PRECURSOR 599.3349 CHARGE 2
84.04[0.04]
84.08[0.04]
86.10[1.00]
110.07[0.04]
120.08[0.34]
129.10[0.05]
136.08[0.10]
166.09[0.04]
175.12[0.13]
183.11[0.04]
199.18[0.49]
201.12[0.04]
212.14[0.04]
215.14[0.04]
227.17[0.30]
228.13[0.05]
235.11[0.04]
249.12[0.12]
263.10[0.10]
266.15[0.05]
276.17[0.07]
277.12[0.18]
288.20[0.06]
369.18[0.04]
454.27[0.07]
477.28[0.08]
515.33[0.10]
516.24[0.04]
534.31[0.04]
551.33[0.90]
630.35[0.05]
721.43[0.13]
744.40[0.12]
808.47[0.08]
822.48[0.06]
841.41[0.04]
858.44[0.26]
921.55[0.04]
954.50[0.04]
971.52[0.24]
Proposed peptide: EFLNSHLLPK 75%
Precursor neutral mass: 1196.655 Da
Ion assignments: imm(E-H2O) = 84.04, imm(K-NH3) = 84.08, imm(L/I) = 86.10, imm(H) = 110.07, imm(F) = 120.08, y1-H2O = 129.10, a2 = 249.12, b2 = 277.12, y7 = 808.47, b7 = 841.41, y8 = 921.55, b8 = 954.50

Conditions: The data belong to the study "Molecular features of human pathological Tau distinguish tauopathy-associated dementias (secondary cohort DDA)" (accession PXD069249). The sample was obtained from Homo sapiens. Experimental condition: material: brain tissue, Brodmann area 39; extract: sarkosyl-insoluble fraction; clinical group: progressive supranuclear palsy. Proteolysis: trypsin. Precursors were fragmented using HCD; instrument: Q Exactive HF.